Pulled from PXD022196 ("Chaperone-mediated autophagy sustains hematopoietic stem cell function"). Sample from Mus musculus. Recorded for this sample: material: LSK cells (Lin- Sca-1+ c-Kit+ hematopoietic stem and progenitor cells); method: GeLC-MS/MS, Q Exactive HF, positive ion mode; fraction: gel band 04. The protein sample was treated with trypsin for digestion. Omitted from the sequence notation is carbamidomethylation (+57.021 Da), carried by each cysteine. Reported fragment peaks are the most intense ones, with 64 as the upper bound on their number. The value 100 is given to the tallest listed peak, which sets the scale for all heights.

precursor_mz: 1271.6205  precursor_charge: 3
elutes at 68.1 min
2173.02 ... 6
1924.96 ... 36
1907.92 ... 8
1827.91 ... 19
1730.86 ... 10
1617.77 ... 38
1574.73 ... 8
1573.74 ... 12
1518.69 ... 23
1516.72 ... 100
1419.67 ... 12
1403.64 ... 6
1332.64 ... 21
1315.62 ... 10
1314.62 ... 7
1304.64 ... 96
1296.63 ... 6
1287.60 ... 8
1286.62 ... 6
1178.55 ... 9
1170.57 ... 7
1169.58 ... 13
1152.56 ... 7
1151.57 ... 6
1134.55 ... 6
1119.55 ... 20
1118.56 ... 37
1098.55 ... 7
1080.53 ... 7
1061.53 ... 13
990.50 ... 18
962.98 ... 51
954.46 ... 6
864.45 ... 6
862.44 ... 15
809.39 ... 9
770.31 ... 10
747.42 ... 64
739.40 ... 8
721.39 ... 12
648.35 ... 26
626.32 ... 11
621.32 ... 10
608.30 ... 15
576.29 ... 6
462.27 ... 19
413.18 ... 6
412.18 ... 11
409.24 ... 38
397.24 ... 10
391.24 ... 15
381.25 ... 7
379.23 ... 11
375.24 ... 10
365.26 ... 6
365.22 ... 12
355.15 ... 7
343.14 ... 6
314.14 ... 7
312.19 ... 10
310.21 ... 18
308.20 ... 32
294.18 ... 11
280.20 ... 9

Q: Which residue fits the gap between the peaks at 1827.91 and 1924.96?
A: Subtraction gives 97.05, which matches the residue mass of proline (P) (97.05).

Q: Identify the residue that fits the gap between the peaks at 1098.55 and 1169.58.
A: gap=71.03; residue=alanine (A); residue mass=71.04

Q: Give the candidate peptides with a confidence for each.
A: SN[+0.9840]GLGPVLSGNTAYPVISCPPITPDWGAQDVWSSLR [high]

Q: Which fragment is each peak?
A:
ion	m/z
int PIT-H2O	294.18
int PPI	308.20
int PVL	310.21
int PIT	312.19
int TPD	314.14
int CPP	355.15
y3+	375.24
int PVLS	397.24
int PPIT	409.24
b5-H2O+	412.18
y4+	462.27
b7-H2O+	608.30
int PPITPD	621.32
b7+	626.32
y5+	648.35
b8-H2O+	721.39
b8+	739.40
y6+	747.42
y14++	809.39
y7+	862.44
y17++	962.98
y8+	990.50
y9+	1061.53
b12-H2O+	1080.53
b12+	1098.55
y10+	1118.56
y20-NH3++	1134.55
b13-H2O+	1151.57
b13-NH3+	1152.56
b13+	1169.58
y11-NH3+	1287.60
y11+	1304.64
b14-NH3+	1315.62
b14+	1332.64
y12+	1419.67
y13+	1516.72
y14+	1617.77
y15+	1730.86
y16+	1827.91
y17-NH3+	1907.92
y17+	1924.96

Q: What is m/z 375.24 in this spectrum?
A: The peak at m/z 375.24 comes from y3+, that is, the last 3 residues (SLR), charge 1+.

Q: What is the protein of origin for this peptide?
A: Bifunctional phosphoribosylaminoimidazole carboxylase/phosphoribosylaminoimidazole succinocarboxamide synthetase (Paics, Q9DCL9), residues 332 to 367.

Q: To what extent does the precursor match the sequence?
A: The m/z should be 1271.6245 in theory, so the error is -3.1 ppm.

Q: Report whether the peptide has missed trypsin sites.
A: None were missed.